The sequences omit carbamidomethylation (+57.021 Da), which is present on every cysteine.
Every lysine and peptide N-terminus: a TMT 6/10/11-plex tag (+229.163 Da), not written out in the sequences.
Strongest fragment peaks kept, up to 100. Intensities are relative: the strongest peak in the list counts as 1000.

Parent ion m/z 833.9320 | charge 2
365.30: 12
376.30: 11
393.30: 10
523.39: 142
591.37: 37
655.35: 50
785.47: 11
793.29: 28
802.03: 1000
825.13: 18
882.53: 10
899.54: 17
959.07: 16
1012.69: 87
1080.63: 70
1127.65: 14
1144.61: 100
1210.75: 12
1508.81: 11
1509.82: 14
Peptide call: YM[+15.9949]DINFDFK
Chance of being right: 0.99
Could also be: none found
Modifications: oxidation on M2
Elemental formula: C72[13C]8H117N13[15N]2O21S
Theoretical neutral mass: 1665.8478 Da
Error: +1.0 ppm
Precursor neutral mass: 1665.849 Da
Annotated peaks:
y1 +K: 376.30
y2 +F: 523.39
y5 +NFD: 899.54
y6 +I: 1012.69
b1 +Y: 393.30
b3 +M[+15.9949]D: 655.35
b7: 1144.61
a1: 365.30

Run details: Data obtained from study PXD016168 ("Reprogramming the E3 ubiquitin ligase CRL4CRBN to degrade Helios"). Sampled organism(s): Homo sapiens. Recorded for this sample: run type: fraction series; strain: Jurkat; material: cells; health: T-cell acute lymphoblastic leukemia cell line; time: 4 hours; tmt channels: vehicle (DMSO) x3, ALV1 1 µM, ALV2 1 µM; fraction: 11. The proteins had been digested by trypsin. Fragmentation by CID; spectra measured on Orbitrap Fusion Lumos. The fragment scans are low resolution (about ±0.5 m/z).